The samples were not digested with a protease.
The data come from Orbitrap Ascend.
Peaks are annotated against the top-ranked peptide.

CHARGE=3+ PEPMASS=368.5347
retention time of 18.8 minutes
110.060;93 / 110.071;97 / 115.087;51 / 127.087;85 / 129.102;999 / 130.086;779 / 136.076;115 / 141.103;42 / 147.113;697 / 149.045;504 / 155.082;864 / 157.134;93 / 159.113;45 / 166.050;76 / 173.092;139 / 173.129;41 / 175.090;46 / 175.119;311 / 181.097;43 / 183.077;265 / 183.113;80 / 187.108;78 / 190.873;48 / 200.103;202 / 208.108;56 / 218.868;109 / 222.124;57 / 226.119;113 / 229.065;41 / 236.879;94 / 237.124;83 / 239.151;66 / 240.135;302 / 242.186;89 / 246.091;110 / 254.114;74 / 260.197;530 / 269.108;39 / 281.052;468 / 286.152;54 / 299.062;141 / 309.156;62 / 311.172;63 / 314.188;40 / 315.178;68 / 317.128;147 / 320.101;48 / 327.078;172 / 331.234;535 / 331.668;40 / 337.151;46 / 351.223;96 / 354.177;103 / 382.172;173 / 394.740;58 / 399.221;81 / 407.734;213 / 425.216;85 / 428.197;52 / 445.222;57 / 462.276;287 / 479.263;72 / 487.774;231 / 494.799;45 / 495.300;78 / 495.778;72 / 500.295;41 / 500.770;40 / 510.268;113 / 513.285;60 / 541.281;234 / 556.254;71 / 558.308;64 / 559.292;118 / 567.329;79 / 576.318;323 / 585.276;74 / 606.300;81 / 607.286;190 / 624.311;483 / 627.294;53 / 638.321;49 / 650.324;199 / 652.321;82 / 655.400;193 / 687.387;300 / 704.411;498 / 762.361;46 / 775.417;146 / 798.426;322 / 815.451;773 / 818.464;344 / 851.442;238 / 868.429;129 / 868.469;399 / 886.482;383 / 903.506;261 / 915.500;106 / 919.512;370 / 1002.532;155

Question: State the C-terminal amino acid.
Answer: Residue: lysine (K).

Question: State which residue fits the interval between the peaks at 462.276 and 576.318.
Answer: Between the peaks lies a gap of 114.042, matching asparagine (N), for which the residue mass is 114.043.

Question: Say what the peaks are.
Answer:
y1: 147.113
y2: 260.197
y3: 331.234
y4: 462.276
y5: 576.318
y6: 704.411
y8: 903.506
y9++: 487.774
y1-H2O: 129.102
y1-NH3: 130.086
y2-H2O: 242.186
y5-NH3: 559.292
y6-NH3: 687.387
y7-NH3: 815.451
y8-NH3: 886.482
y9-NH3++: 479.263
b2-H2O: 183.077
b3-H2O: 254.114
b4-H2O: 382.172
b5-H2O: 510.268
b6-H2O: 624.311
a2: 173.092
int NMA: 317.128
int KNMA: 445.222

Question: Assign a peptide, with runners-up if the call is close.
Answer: EAAQKNMALK [99%]

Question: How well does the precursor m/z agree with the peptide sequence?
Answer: With a calculated m/z of 368.5341, the error comes to +1.6 ppm.

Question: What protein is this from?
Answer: Myosin-9 (MYH9, P35579), residues 1095 to 1104.

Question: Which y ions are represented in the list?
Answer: y1, y2, y3, y4, y5, y6, y8 and y9.

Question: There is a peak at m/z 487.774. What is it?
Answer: At m/z 487.774 the ion is y9++, which denotes the last 9 residues (AAQKNMALK), charge 2+.